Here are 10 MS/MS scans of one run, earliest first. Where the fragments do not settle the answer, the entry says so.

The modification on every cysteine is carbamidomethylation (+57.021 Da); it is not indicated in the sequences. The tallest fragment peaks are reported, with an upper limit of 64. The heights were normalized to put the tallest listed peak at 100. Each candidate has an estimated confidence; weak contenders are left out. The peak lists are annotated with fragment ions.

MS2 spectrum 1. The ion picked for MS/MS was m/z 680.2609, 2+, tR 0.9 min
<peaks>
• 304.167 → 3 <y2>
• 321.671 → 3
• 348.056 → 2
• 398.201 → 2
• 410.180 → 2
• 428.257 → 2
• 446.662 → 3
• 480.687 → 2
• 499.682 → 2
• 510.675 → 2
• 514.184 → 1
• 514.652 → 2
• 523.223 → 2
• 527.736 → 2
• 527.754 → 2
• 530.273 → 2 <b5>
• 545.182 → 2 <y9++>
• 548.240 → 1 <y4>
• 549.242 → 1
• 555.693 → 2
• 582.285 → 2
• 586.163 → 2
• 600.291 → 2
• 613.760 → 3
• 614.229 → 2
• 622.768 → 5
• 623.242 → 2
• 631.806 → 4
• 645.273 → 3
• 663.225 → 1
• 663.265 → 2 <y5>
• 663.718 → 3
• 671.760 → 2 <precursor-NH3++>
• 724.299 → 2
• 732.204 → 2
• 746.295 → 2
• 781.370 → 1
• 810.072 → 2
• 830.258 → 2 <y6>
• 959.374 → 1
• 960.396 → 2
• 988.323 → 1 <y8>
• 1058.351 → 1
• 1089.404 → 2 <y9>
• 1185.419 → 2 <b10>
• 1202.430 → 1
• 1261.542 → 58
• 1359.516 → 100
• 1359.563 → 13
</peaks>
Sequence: RNTSAS(ph)DEDER
Conf.: 90%
Other possibilities: none
Monoisotopic mass: 1358.5100 Da | Taxon: Homo sapiens

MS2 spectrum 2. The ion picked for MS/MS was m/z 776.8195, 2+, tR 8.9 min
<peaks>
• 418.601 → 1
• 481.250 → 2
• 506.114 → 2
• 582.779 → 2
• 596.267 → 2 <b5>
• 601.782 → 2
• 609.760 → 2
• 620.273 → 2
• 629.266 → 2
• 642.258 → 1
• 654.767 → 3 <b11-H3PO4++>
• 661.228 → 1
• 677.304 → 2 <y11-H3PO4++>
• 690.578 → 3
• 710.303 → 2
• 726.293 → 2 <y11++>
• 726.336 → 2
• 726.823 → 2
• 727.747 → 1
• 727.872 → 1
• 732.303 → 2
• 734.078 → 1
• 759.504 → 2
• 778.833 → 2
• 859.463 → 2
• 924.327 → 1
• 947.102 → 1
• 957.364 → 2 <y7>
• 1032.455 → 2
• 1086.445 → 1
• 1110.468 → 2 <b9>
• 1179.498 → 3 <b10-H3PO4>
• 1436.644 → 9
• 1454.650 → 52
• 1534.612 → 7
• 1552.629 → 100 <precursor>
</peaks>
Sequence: THLEDERDNS(ph)EK
Conf.: 90%
Other possibilities: none
Monoisotopic mass: 1551.6202 Da | Taxon: Homo sapiens

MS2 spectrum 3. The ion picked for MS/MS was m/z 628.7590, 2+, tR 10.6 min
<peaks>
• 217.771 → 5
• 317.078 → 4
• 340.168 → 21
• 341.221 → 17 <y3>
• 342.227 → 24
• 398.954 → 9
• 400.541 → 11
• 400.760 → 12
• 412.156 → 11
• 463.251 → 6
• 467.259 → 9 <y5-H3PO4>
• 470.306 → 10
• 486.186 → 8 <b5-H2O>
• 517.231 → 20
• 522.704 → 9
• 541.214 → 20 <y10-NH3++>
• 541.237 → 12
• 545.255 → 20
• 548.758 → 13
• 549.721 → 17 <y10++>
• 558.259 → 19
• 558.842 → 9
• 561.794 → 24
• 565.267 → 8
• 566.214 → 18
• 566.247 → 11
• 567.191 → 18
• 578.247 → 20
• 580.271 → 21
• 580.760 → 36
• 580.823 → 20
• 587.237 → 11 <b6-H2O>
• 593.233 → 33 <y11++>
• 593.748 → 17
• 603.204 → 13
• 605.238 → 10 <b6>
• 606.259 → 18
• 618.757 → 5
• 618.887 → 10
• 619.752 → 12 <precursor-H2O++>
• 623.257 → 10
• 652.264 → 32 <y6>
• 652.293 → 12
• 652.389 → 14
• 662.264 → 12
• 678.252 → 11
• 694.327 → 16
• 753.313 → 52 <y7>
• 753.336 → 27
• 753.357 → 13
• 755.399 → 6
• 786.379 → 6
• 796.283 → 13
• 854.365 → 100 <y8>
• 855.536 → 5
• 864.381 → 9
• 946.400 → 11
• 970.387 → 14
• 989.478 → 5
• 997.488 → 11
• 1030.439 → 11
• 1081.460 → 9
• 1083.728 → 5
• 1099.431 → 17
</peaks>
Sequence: ASEDTTSGS(ph)PPK
Conf.: 95%
Other possibilities: none
Monoisotopic mass: 1255.4969 Da | Taxon: Homo sapiens

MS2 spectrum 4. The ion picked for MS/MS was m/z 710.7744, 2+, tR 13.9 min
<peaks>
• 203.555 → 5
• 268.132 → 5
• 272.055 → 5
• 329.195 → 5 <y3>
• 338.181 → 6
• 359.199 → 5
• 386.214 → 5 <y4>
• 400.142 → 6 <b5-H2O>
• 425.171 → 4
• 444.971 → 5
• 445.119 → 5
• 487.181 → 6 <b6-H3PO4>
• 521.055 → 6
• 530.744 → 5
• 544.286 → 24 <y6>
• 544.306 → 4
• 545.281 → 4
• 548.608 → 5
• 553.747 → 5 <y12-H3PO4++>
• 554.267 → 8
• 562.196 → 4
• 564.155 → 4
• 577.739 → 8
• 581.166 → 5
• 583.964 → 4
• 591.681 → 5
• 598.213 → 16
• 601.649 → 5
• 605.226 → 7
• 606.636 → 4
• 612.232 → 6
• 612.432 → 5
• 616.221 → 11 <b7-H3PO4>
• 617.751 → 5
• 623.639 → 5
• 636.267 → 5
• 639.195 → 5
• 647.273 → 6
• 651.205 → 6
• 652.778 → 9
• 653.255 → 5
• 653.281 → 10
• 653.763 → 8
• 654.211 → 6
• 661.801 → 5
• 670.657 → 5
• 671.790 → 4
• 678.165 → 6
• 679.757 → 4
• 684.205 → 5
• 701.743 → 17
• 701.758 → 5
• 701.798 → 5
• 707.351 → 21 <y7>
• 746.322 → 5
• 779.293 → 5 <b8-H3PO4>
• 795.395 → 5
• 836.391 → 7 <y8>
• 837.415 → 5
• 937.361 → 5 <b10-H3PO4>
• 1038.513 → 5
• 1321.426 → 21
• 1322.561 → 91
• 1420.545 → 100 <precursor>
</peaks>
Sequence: SESGGS(ph)EYGTGPGR
Conf.: 40%
Other possibilities: SES(ph)GGSEYGTGPGR (35%); S(ph)ESGGSEYGTGPGR (10%)
Too few site-determining ions to place the modification firmly.
Taxon: Homo sapiens

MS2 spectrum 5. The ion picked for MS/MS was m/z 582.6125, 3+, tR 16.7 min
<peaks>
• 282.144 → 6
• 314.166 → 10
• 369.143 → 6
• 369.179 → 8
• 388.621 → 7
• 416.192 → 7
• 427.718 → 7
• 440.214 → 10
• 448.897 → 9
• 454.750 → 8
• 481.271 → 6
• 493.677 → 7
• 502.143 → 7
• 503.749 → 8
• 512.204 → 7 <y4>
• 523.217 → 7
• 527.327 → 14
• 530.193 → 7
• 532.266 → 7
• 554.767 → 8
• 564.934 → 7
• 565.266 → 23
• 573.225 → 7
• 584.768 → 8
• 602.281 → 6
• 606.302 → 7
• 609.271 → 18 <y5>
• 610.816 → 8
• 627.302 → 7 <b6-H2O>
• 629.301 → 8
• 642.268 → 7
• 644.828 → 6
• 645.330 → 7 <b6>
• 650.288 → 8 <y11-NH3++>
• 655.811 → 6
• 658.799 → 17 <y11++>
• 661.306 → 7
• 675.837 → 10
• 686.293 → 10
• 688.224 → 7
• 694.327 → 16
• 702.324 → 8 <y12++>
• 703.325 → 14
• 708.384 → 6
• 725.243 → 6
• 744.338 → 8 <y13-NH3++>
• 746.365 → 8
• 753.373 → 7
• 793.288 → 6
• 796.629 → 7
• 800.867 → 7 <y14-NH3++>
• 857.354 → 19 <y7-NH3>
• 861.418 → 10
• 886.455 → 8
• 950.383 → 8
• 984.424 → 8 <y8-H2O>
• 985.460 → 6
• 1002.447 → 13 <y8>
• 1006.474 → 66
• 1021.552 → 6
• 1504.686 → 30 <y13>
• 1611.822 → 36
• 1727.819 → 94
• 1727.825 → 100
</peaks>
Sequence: QLTSNTVQQHPST(ph)PK
Conf.: 55%
Other possibilities: QLTSNTVQQHPS(ph)TPK (45%)
Too few site-determining ions to place the modification firmly.
Taxon: Homo sapiens

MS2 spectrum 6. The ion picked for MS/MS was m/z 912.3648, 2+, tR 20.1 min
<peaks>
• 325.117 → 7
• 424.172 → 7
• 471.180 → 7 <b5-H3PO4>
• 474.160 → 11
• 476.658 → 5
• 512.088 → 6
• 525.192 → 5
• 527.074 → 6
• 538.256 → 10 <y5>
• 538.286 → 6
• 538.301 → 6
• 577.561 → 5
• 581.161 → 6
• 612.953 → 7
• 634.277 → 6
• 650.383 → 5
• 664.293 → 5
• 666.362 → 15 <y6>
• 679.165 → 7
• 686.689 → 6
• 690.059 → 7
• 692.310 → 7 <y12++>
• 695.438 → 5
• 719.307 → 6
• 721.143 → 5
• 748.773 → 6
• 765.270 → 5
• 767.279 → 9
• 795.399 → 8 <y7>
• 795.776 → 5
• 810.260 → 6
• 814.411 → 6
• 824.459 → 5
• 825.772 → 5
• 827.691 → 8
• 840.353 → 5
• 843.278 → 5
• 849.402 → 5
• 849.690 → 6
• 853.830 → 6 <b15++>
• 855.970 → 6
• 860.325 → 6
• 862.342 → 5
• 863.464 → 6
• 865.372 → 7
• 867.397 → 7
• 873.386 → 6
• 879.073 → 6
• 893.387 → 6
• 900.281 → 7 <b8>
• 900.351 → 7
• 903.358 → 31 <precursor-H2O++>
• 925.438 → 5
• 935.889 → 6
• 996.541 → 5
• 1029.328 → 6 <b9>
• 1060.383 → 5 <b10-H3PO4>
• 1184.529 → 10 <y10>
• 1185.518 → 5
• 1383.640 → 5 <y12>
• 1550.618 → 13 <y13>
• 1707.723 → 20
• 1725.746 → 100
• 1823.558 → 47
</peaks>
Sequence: GTDS(ph)QAMEEEKPEGHV
Conf.: 85%
Other possibilities: GT(ph)DSQAMEEEKPEGHV (15%)
Too few site-determining ions to place the modification firmly.
Monoisotopic mass: 1822.7081 Da | Taxon: Homo sapiens

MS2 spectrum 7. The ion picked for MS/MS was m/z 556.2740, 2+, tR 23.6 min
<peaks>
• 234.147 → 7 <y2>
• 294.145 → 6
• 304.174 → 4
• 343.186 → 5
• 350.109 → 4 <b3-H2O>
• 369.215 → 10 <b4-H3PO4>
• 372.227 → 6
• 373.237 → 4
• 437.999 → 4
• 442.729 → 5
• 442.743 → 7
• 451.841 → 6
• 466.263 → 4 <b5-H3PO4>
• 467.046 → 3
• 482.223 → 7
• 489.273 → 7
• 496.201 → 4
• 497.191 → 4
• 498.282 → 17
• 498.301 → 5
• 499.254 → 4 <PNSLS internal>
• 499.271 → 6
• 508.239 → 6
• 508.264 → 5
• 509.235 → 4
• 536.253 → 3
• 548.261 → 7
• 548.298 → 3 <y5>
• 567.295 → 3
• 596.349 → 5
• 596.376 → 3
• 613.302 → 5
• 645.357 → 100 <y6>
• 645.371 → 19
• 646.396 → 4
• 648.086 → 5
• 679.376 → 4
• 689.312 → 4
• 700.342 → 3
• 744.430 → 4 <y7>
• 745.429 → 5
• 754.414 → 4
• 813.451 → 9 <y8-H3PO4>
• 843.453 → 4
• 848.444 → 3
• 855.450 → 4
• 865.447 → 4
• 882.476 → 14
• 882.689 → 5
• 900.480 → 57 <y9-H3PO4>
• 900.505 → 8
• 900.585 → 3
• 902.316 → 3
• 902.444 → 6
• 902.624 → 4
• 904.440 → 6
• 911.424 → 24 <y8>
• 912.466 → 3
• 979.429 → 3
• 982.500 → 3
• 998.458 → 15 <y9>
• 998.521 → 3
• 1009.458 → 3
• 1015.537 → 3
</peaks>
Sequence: ISS(ph)VPNSLSK
Conf.: 98%
Other possibilities: none
Monoisotopic mass: 1110.5322 Da | Taxon: Homo sapiens

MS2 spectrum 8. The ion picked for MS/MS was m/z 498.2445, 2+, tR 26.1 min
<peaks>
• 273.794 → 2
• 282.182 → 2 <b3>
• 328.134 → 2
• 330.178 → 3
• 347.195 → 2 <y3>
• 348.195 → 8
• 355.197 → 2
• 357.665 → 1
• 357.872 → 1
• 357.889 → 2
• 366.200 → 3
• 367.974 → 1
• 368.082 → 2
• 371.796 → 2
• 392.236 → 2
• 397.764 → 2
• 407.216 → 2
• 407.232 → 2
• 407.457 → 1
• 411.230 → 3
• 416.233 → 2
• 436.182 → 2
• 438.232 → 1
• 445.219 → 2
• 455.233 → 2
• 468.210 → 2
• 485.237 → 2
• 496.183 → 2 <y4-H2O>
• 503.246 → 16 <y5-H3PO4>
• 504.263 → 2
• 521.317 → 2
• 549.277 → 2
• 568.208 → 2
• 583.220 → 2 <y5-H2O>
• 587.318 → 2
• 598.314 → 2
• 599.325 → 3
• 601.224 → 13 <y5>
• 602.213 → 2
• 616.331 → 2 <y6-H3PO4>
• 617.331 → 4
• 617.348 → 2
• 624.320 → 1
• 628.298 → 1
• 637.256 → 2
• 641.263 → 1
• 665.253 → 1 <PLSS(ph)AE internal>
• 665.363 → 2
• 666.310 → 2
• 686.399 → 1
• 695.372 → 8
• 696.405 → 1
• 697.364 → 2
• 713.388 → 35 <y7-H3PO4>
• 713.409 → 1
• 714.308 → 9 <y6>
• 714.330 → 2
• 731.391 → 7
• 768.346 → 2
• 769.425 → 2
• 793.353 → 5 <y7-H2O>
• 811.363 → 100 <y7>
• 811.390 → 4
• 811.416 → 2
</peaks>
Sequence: ALPLSS(ph)AEK
Conf.: 75%
Other possibilities: ALPLS(ph)SAEK (25%)
Too few site-determining ions to place the modification firmly.
Taxon: Homo sapiens

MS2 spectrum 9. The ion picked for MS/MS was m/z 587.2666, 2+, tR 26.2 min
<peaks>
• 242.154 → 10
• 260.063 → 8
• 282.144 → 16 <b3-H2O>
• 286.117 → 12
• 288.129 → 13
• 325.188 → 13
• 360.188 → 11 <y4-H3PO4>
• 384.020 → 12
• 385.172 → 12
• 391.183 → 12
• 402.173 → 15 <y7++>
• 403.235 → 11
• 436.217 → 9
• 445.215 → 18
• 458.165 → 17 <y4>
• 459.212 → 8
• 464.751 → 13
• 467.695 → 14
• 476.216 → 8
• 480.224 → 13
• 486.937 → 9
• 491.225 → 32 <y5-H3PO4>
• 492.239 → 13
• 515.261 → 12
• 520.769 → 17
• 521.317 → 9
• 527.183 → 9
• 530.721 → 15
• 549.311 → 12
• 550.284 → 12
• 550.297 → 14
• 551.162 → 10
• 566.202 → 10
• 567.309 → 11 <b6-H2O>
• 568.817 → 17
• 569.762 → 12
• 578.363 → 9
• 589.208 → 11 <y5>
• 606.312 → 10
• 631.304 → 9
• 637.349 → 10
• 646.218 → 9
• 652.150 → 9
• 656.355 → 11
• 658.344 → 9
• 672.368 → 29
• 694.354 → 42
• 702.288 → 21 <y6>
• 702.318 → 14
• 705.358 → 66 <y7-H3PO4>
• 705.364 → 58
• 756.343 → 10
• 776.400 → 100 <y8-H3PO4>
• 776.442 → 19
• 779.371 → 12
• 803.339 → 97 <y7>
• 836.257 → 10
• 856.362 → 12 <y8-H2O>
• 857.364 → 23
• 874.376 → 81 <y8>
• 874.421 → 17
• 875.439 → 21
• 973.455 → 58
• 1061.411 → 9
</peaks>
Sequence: EAVATIMSGS(ph)K
Conf.: 50%
Other possibilities: EAVATIMS(ph)GSK (50%)
Too few site-determining ions to place the modification firmly.
Taxon: Homo sapiens

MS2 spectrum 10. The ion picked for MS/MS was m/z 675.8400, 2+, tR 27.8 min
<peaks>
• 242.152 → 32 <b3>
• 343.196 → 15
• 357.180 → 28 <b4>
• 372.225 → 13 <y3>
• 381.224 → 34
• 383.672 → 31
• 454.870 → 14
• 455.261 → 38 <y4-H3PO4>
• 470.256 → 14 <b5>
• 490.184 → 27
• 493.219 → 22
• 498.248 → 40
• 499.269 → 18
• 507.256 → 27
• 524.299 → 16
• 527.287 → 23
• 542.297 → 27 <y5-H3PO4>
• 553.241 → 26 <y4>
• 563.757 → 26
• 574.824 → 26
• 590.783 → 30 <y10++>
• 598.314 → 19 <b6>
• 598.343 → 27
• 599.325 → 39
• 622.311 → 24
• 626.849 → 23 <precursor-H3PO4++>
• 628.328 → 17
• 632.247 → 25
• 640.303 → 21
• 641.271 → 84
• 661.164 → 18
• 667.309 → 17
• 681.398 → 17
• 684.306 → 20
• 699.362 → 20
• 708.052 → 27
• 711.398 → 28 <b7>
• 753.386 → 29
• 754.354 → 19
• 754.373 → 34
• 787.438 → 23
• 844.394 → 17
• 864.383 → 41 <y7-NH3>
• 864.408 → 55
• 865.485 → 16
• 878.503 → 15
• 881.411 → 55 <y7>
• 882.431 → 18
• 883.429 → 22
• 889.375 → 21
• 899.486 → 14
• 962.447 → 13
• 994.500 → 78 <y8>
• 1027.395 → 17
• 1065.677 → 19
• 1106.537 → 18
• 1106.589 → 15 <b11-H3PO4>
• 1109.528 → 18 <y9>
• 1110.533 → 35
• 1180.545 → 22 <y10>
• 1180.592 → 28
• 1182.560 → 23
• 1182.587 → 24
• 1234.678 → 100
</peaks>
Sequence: VAADLQLST(ph)PQK
Conf.: 95%
Other possibilities: none
Monoisotopic mass: 1349.6592 Da | Taxon: Homo sapiens

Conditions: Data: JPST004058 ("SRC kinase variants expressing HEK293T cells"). Source organism: Homo sapiens. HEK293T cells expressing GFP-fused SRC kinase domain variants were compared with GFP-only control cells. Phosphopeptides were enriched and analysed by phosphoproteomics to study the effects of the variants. Cleavage enzyme: trypsin.